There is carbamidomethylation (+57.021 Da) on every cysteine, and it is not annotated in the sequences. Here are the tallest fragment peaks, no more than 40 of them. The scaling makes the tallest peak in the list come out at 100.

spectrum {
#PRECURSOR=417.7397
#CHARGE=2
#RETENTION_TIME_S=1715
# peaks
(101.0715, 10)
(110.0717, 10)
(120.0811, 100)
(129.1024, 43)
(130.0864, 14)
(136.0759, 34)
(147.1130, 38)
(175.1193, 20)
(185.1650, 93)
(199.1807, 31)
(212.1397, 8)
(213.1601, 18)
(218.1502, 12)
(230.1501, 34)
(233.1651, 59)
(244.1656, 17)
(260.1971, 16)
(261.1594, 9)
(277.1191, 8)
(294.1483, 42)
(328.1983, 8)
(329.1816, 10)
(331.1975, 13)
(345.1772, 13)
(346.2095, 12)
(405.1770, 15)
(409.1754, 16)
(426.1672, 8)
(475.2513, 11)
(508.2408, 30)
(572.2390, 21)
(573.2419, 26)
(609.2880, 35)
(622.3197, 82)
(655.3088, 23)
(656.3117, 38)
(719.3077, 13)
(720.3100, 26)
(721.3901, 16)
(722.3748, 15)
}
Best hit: LVFEQAK
Estimated confidence: confident, 99%
Mods: none
Formula: C39H63N9O11
Calculated monoisotopic mass: 833.4647 Da
Matched intensity: 46%
Backbone bonds with an ion: 6 of 6
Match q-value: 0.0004
Protein match: Protein Niban 2 (Niban2, Q8R1F1)
Protein positions: 278-284
Species: Mus musculus
Stretches of unproven order: none
Interpreted peaks: Imm-Q (101.07), Imm-F (120.08), y(1)-H2O (129.10), y(1)-NH3 (130.09), y(1) (147.11), a(2) (185.17), b(2) (213.16), y(2) (218.15), y(3)-H2O (328.20), y(3)-NH3 (329.18), y(3) (346.21), internal FEQ (405.18), y(4) (475.25), y(5) (622.32), y(6) (721.39)

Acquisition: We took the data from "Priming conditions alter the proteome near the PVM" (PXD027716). Organism(s): Mus musculus. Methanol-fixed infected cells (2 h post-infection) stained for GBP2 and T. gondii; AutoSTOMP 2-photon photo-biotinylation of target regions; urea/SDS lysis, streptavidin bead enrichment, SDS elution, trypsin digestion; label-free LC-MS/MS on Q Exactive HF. Recorded for this sample: strain: T. gondii ME49 expressing GFP and luciferase; material: bone marrow-derived dendritic cells; treatment: Toxoplasma gondii infection; time: 2 h post-infection. The enzyme used for digestion was trypsin. The instrument in this experiment was Q Exactive HF; ions were fragmented by HCD.